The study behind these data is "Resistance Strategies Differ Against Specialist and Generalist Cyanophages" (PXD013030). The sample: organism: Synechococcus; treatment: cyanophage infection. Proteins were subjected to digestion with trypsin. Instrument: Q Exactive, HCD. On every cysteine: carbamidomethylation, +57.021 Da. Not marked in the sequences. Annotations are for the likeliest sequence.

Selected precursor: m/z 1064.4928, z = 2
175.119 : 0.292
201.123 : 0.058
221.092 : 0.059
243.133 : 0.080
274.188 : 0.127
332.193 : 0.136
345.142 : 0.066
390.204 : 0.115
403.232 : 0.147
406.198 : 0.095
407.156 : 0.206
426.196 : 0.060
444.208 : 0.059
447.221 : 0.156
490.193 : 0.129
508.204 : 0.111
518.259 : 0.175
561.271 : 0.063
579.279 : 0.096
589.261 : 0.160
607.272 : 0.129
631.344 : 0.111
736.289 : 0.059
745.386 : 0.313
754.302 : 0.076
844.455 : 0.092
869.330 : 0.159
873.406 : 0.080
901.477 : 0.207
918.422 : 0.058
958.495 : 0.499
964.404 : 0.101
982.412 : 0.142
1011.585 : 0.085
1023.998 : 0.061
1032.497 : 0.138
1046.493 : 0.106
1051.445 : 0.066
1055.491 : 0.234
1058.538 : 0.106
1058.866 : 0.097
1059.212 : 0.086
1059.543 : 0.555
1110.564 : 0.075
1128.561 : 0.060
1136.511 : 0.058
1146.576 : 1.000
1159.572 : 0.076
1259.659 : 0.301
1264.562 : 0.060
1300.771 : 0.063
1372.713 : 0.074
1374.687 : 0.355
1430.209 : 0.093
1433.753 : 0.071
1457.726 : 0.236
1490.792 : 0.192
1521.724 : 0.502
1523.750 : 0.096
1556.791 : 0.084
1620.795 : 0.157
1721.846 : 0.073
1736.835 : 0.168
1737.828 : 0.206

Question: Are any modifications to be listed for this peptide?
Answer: Yes - oxidation on M7.

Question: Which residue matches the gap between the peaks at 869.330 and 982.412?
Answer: For a gap of 113.082, the match is leucine or isoleucine (L/I), with residue mass 113.084.

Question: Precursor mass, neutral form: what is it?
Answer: First m/z − 1.00728, then × 2: 2126.971 Da.

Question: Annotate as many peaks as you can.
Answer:
175.12 → y1 +R
274.19 → y2 +V
403.23 → y3 +E
518.26 → y4 +D
631.34 → y5 +L
745.39 → y6 +N
844.46 → y7 +V
901.48 → y8 +G
958.50 → y9 +G
1059.54 → y10 +T
1146.58 → y11 +S
1259.66 → y12 +L
1374.69 → y13 +D
1521.72 → y14 +M(+15.99)
1620.80 → y15 +V
1721.85 → y16 +T
221.09 → b2 +YG
407.16 → b4 +AD
508.20 → b5 +T
607.27 → b6 +V
754.30 → b7 +M(+15.99)
869.33 → b8 +D
982.41 → b9 +L
1128.56 → y11-H2O
1457.73 → y14-CH4SO
1556.79 → y15-CH4SO
490.19 → b5-H2O
589.26 → b6-H2O
736.29 → b7-H2O
918.42 → b9-CH4SO
964.40 → b9-H2O
1051.45 → b10-H2O
579.28 → a6
1032.50 → p-CH4SO²⁺
1055.49 → p-H2O²⁺
201.12 → internal TV
345.14 → internal GADT

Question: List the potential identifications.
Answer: {"YGADTVM(+15.99)DLSTGGVNLDEVR": "highly likely, 90%"}

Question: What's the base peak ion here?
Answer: m/z 1146.576 is y11: the last 11 residues (STGGVNLDEVR), charge 1+.

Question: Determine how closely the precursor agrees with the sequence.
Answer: The deviation from the calculated m/z of 1064.4968 is -3.7 ppm.

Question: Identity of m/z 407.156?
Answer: For m/z 407.156, the assignment is b4: the first 4 residues (YGAD), charge 1+.